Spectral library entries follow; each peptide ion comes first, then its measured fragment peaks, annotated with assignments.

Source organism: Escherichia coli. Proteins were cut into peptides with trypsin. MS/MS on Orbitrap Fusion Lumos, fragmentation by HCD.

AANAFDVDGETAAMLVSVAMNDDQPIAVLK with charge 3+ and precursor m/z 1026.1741
178.29 73;
257.13 18 b(3);
260.20 98 y(2);
282.18 26 int. PIA;
328.16 24 b(4);
359.27 46 y(3);
381.25 11 int. PIAV;
430.30 42 y(4);
475.23 15 b(5);
590.26 11 b(6);
617.27 28;
640.44 64 y(6);
672.30 13 b(7)-NH3;
682.80 22;
689.33 19 b(7);
739.34 28;
788.87 33;
804.36 11 b(8);
823.38 23;
832.39 13;
872.92 48;
883.53 15 y(8);
917.44 28;
985.17 10;
990.42 14 b(10);
998.55 25 y(9);
1055.49 10;
1091.47 11 b(11);
1112.60 69 y(10);
1162.51 18 b(12);
1233.54 44 b(13);
1243.64 79 y(11);
1297.65 12 y(12)-NH3;
1314.68 100 y(12);
1364.58 38 b(14);
1413.75 15 y(13);
1477.67 17 b(15);
1500.78 45 y(14);
1576.73 27 b(16);
1599.84 11 y(15)
Est. probability: 0.99